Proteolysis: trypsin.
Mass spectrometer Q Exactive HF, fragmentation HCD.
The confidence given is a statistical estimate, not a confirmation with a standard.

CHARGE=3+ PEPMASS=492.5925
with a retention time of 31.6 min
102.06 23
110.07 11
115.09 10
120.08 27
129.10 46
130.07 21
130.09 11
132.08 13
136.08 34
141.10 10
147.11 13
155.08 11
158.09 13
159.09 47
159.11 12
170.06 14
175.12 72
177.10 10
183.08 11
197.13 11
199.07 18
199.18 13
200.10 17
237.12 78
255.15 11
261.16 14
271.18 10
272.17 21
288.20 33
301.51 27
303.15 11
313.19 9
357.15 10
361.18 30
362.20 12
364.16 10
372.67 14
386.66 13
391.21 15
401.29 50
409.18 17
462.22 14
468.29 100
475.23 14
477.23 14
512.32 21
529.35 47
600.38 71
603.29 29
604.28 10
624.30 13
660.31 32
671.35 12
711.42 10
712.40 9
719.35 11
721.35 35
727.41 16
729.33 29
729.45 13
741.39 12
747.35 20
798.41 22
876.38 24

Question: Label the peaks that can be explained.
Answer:
102.06  immonium E
136.08  immonium Y
158.09  y1-NH3
175.12  y1
271.18  y2-NH3
288.20  y2
303.15  b2-NH3
313.19  internal-AQL
391.21  b3
401.29  y3
512.32  y4-NH3
529.35  y4
600.38  y5
603.29  b5
660.31  b6
711.42  y6-H2O
712.40  y6-NH3
729.33  b7-H2O
747.35  b7
876.38  b8

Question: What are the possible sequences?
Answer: YRAPDGSEAQLIR
Posterior probability: 99%
Lower-ranked matches: n/a
Probably mixed in: TYPFDTNK [z=2] - y1 147.11, y2 261.16, y3 362.20, y4 477.23, y5 624.30, y6 721.35